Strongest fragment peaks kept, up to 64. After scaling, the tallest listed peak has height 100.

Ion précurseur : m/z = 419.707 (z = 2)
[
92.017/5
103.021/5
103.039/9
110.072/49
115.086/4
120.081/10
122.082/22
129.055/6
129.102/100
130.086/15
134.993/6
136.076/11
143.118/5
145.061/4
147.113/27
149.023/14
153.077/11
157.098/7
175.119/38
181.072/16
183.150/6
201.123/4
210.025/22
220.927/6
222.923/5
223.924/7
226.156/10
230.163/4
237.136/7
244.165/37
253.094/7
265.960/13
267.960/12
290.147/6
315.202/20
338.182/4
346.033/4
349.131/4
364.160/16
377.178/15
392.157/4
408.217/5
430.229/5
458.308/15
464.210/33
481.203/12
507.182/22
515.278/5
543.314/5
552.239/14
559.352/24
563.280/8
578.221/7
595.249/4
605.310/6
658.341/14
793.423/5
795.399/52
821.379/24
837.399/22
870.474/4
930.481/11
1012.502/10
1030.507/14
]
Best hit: (+43.01)-HDIDAPK (prob. 90%)
Chemical formula: C35H55N11O13 | Calculated mass: 837.3981 Da | Explained intensity: 35% | Cleavages seen: 6 of 6 | Precursor neutral mass: 837.399 Da | Stretches of unproven order: none
What each peak is: 110.072 [H immonium] | 129.102 [y1-H2O] | 130.086 [y1-NH3] | 147.113 [y1] | 153.077 [a1] | 181.072 [b1] | 226.156 [y2-H2O] | 244.165 [y2] | 315.202 [y3] | 430.229 [y4] | 543.314 [y5] | 595.249 [b5] | 658.341 [y6]

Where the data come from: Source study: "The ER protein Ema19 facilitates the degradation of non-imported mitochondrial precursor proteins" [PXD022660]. The study's record names Chlamydomonas reinhardtii and Saccharomyces cerevisiae. Conditions of this sample: material: cell lysate; medium: full medium with 2% glucose; extract: GFP-Trap co-immunoprecipitation, on-bead tryptic digest. The peptides result from digestion with trypsin. MS/MS acquired on Q Exactive HF. Where isotope peaks gave a fragment's charge, it was converted to its singly charged m/z.